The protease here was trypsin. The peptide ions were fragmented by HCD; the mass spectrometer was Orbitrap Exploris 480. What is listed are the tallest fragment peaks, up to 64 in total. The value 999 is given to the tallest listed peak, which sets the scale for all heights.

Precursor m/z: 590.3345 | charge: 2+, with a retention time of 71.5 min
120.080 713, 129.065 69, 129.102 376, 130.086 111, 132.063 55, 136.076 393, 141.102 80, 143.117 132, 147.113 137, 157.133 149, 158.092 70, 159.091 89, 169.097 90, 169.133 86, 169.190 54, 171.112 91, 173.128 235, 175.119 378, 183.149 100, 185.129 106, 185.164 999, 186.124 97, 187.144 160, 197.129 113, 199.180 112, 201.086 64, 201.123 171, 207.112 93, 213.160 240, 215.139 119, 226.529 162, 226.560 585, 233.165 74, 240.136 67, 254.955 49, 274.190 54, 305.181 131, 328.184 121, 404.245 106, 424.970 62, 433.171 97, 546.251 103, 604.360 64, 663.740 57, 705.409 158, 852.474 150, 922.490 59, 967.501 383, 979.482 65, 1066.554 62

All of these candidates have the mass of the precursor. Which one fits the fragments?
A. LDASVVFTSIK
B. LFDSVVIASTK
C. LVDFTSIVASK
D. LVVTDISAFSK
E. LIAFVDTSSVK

(C)

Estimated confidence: confident, 99%
Fragment annotation:
120.080 → Imm-F
129.102 → y1-18
130.086 → y1-17
147.113 → y1
185.164 → a2
213.160 → b2
305.181 → y3
328.184 → b3
404.245 → y4
604.360 → y6
705.409 → y7
852.474 → y8
967.501 → y9
1066.554 → y10